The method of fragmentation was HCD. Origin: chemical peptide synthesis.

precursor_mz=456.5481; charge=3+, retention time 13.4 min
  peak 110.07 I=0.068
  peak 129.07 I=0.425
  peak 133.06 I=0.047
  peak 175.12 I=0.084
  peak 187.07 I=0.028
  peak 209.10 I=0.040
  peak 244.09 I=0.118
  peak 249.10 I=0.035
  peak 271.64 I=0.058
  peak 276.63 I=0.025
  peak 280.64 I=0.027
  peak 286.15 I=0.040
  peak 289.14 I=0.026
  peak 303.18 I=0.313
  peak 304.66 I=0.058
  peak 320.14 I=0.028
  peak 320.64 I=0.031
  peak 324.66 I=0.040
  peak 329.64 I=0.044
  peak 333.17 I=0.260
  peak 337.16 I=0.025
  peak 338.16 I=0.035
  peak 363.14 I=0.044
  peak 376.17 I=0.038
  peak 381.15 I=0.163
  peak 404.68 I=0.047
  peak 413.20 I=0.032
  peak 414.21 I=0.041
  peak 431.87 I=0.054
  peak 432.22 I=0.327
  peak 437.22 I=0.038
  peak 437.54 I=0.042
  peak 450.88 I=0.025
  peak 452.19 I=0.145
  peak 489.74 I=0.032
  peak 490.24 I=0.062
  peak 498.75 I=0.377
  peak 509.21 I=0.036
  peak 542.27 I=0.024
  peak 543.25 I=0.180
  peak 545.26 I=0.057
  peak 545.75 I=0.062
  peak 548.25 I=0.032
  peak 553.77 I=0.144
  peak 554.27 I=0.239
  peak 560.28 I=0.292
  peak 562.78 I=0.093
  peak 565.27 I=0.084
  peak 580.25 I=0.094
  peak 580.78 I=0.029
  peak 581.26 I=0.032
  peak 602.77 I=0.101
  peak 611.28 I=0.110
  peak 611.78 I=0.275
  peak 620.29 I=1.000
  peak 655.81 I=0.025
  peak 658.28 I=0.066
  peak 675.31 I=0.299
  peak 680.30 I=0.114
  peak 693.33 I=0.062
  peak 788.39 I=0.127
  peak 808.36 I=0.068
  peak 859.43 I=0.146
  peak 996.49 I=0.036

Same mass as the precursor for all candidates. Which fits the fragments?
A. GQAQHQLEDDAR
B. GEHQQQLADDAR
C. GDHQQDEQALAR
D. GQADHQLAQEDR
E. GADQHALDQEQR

E fits best.

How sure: confident
Ion assignments: 110.07 -> H immonium, 129.07 -> b2, 175.12 -> y1, 187.07 -> AD internal, 209.10 -> HA internal, 244.09 -> b3, 271.64 -> y4-H2O 2+, 280.64 -> y4 2+, 286.15 -> y2-NH3, 303.18 -> y2, 329.64 -> y5-NH3 2+, 337.16 -> QHA internal, 338.16 -> y5 2+, 381.15 -> DQH internal, 404.68 -> b8 2+, 414.21 -> y3-H2O, 432.22 -> y3, 437.22 -> HALD internal, 437.54 -> y11 3+, 450.88 -> prec-NH3 3+, 452.19 -> ADQH internal, 489.74 -> y8-H2O 2+, 490.24 -> y8-NH3 2+, 498.75 -> y8 2+, 509.21 -> b5, 542.27 -> y4-H2O, 543.25 -> y4-NH3, 553.77 -> y9-H2O 2+, 554.27 -> y9-NH3 2+, 560.28 -> y4, 562.78 -> y9 2+, 580.25 -> b6, 611.28 -> y10-H2O 2+, 611.78 -> y10-NH3 2+, 620.29 -> y10 2+, 655.81 -> y11 2+, 658.28 -> y5-NH3, 675.31 -> y5, 693.33 -> b7, 788.39 -> y6, 808.36 -> b8, 859.43 -> y7, 996.49 -> y8